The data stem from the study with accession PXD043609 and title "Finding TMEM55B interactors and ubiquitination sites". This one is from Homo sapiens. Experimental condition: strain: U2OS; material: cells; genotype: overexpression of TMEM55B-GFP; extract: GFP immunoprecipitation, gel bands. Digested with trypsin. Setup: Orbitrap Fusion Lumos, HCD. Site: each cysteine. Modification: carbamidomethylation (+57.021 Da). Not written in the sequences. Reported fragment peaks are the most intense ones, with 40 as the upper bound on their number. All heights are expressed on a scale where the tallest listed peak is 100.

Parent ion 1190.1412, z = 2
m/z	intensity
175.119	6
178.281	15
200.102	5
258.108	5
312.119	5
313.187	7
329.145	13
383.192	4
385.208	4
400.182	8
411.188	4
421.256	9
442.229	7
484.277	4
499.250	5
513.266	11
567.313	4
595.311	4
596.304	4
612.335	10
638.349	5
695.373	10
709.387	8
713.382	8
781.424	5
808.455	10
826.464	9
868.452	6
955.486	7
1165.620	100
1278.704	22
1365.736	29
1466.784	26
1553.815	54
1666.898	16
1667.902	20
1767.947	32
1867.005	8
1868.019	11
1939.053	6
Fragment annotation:
1165.620,y11
1553.815,y15
1767.947,y17
1365.736,y13
1466.784,y14
1278.704,y12
1667.902,y16 M+1
1666.898,y16
329.145,int. AQE
513.266,b5
1868.019,y18 M+1
612.335,b6
808.455,b8-18
695.373,b7-18
826.464,b8
421.256,y3
1867.005,y18
713.382,b7
400.182,int. AQEA
955.486,y9
313.187,b3
442.229,b4
175.119,y1
868.452,y8
200.102,int. AQ
258.108,int. QE
781.424,y7
595.311,b6-17
385.208,int. PLSS
Candidates:
  LAQEAVTLSTSLPLSSSSSVFVR, firm, 99%
Modified residues: none
Chemical formula: C104H175N27O36
Monoisotopic mass: 2378.2693 Da
Precursor error: -0.6 ppm
Matched intensity: 88%
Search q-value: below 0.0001
Protein: Dual E2 ubiquitin-conjugating enzyme/E3 ubiquitin-protein ligase BIRC6 (BIRC6, Q9NR09)
Position in protein: 4578-4600
Protein's organism: Homo sapiens